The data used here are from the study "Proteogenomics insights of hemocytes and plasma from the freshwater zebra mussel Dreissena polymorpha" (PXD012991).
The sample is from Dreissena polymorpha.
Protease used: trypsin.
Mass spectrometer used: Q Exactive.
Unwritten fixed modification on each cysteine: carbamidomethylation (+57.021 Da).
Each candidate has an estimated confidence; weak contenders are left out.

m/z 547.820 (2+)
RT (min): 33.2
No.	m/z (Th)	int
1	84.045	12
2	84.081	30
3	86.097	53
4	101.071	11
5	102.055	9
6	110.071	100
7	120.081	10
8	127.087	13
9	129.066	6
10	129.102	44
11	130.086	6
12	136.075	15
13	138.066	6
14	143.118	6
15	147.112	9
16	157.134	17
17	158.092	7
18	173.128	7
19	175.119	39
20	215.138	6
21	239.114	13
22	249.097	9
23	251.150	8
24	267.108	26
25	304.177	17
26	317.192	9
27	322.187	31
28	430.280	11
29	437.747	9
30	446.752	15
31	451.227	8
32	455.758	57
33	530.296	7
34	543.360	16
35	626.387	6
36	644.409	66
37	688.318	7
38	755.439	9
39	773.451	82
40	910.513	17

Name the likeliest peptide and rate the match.
ALHETLIAAR [very strong]

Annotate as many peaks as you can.
110.071 is immonium H, 773.451 is y(7), 644.409 is y(6), 455.758 is y(8)++, 86.097 is immonium L/I, 175.119 is y(1), 322.187 is b(3), 267.108 is int. HE, 157.134 is a(2), 304.177 is b(3)-H2O, 910.513 is y(8), 543.360 is y(5), 446.752 is y(8)-H2O++, 239.114 is int. HE-CO, 84.045 is immonium E-H2O, 430.280 is y(4), 755.439 is y(7)-H2O, 249.097 is int. HE-H2O, 317.192 is y(3), 102.055 is immonium E, 451.227 is b(4), 251.150 is int. LH, 158.092 is y(1)-NH3, 215.138 is int. TL

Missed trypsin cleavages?
No site was missed.

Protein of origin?
Eukaryotic translation initiation factor 3 subunit M (DPMN_000778, A0A9D4MK79), residues 169 to 178.

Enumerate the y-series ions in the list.
y1, y3, y4, y5, y6, y7 and y8.